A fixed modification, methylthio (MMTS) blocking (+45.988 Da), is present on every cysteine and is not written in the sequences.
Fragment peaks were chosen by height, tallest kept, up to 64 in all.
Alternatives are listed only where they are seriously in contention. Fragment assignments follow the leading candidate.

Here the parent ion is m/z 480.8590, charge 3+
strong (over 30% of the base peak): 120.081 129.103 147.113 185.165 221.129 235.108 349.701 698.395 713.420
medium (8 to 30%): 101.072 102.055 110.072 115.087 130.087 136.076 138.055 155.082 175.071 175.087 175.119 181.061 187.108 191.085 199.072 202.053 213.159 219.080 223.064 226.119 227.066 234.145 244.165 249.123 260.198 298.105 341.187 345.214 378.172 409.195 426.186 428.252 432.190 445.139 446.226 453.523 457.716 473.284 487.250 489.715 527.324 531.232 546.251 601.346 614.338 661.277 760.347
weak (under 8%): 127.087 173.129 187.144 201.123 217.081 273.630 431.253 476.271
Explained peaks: 147.113 y1, 260.198 y2, 409.195 y3, 546.251 y4, 273.630 y4++, 661.277 y5, 760.347 y6, 489.715 y8++, 129.103 y1-H2O, 130.087 y1-NH3, 457.716 y8-CH4SO++, 227.066 b2-H2O, 298.105 b3-H2O, 445.139 b4-H2O, 102.055 a1, 217.081 a2, 110.072 imm H
Proposed peptides:
1. EDAM[Oxidation]AM[Oxidation]VDHCLK (very strong, 99%)
From protein: Matrin-3 (MATR3, P43243) | Protein positions: 543-554 | Taxon: Homo sapiens | Precursor neutral mass: 1439.555 Da | Stretches of unproven order: E1-M4, A5-M6

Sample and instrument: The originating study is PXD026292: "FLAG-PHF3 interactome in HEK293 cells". Organism of origin: Homo sapiens. The study identifies PHF3 as a reader of the phosphorylated RNA polymerase II C-terminal domain and a regulator of transcription and mRNA stability. This dataset maps the PHF3 interactome: FLAG-tagged PHF3 was transiently expressed in HEK293T cells and immunoprecipitated with anti-FLAG beads, with empty-vector immunoprecipitations as controls, across several independent experiments. Conditions of this sample: strain: HEK293T; material: cells (anti-FLAG immunoprecipitate); time: 48 h after transfection. Proteins were cut into peptides with trypsin. Spectra were recorded on Q Exactive using HCD fragmentation.